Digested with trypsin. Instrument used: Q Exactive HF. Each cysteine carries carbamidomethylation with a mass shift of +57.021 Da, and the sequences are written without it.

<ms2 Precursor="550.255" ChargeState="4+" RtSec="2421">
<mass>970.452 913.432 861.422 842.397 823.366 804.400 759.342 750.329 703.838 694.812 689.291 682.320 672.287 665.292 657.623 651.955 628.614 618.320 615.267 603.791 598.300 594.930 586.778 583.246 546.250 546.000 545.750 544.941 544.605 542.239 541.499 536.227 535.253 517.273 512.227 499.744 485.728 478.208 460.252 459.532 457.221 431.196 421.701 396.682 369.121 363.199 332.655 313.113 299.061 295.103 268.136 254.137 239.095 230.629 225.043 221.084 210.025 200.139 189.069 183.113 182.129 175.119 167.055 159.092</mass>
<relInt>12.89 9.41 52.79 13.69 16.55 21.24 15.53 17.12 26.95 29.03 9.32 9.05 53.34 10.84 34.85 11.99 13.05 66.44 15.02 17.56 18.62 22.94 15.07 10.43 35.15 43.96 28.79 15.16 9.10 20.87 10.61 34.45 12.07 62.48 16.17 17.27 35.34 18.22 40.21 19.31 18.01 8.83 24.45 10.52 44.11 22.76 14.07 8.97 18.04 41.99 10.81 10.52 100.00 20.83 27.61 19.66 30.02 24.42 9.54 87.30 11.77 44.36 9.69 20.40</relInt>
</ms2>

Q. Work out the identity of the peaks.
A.
ion	m/z
y6	618.32
y5	517.27
y8	861.42
y1	175.12
p-NH3 4+	546.00
y4	460.25
p-NH3 4+ M+1	546.25
y18 3+	657.62
y13 2+	694.81
p-H2O 4+	545.75
a2	200.14
y16 3+	594.93
y3	363.20
y7	804.40
y4 2+	230.63
W immonium	159.09
y9 2+	499.74
y14-NH3 2+	750.33
y15 2+	823.37
y11 2+	586.78
b6-H2O 2+	332.66
y17 3+	628.61
b6-NH3	665.29
b5-H2O 2+	268.14
b7-H2O 2+	396.68
b13-NH3 2+	689.29
b6	682.32

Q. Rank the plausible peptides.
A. QVSTHEQSESSHGWTGPSTR (99%)

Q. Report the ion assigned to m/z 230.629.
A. m/z 230.629 is labelled y4 2+, which refers to the last 4 residues (PSTR), charge 2+.

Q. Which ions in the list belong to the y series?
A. y1, y3, y4, y5, y6, y7, y8, y9, y11, y13, y15, y16, y17 and y18.